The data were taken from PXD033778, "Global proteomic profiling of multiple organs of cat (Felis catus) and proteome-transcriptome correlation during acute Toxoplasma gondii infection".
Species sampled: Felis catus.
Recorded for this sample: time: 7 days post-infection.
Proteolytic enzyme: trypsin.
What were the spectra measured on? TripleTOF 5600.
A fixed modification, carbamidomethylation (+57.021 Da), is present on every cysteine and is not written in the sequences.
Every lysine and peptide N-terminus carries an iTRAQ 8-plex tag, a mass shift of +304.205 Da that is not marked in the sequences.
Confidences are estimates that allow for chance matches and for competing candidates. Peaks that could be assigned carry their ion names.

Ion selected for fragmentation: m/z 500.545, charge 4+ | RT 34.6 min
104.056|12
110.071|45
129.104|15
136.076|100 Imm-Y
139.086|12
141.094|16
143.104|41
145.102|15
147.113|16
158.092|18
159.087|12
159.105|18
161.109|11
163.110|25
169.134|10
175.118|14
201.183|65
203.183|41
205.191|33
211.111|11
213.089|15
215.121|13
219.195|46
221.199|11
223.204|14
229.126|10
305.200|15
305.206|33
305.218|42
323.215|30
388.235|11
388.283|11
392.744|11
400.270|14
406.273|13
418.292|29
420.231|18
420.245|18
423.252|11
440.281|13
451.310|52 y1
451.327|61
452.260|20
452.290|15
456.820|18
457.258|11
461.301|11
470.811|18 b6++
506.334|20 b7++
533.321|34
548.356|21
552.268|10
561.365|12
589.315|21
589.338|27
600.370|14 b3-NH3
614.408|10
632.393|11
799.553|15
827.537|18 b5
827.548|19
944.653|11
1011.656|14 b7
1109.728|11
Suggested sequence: GRVPLLAVCDYK
Est. probability: 0.90
Modified residues: only the fixed ones
Matched intensity: 17%
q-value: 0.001
Organism: Felis catus
Order not fixed by the main ion series: G1-L5, V8-Y11